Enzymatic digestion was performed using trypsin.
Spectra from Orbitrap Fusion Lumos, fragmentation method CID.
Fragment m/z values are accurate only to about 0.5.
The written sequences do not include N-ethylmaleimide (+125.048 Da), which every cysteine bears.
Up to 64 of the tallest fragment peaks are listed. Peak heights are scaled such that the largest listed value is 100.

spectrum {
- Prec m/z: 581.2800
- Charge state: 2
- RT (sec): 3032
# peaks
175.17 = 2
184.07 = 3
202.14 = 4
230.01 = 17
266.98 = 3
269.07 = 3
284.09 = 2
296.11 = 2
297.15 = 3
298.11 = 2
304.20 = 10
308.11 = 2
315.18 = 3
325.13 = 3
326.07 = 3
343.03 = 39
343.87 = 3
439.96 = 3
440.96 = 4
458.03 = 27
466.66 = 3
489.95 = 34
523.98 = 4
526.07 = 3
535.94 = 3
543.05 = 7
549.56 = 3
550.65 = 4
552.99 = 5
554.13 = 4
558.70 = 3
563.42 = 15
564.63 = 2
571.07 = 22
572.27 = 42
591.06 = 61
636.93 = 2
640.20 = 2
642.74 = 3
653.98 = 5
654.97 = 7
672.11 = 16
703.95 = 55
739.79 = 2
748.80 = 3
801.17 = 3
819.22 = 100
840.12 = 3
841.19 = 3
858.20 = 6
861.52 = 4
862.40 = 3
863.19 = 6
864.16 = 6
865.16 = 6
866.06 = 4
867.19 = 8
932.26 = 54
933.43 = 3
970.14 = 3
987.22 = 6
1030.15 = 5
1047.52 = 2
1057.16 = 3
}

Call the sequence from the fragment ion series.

Precursor: m/z 581.2800; charge: 2+; neutral mass: 1160.545 Da.

Stepping through the y ions from the C-terminus, beginning from water plus a proton (19.018):
y 489.95: +470.93 = a gap, left open
y 591.06: +101.11 = T
y 819.22: +228.16 = a gap, left open
y 932.26: +113.04 = L/I
From the final y ion to the full peptide (MH+): 229.29 = a mass that would fit D + N, or K/Q + T

b series | from N-terminus | start H+ (1.007):
b2 230.01: +229.00 = a mass that would fit D + N, or K/Q + T
b3 343.03: +113.02 = L/I
b4 458.03: +115.00 = D
b5 571.07: +113.04 = L/I
b6 672.11: +101.04 = T
b7 858.20: +186.09 = W
b8 987.22: +129.02 = E
Difference between MH+ less water and the last b ion: 156.32 = R

Putting the steps together: {229.00}LDLTWER. This is not a full sequence. Any L could be I.

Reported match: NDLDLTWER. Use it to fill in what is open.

- ND: calculated 229.070, observed 229.00
Total: 1160.546 Da calculated, 1160.545 Da from the precursor.

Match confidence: 99%
Ion assignments: 819.22 [y6], 591.06 [y4], 932.26 [y7], 572.27 [p-H2O²⁺], 343.03 [b3], 489.95 [y3], 458.03 [b4], 571.07 [b5], 230.01 [b2], 672.11 [b6], 543.05 [a5], 858.20 [b7], 987.22 [b8], 552.99 [b5-H2O], 440.96 [b4-NH3], 933.43 [y7 isotope], 326.07 [b3-NH3], 439.96 [b4-H2O], 840.12 [b7-H2O], 970.14 [b8-NH3], 801.17 [y6-H2O]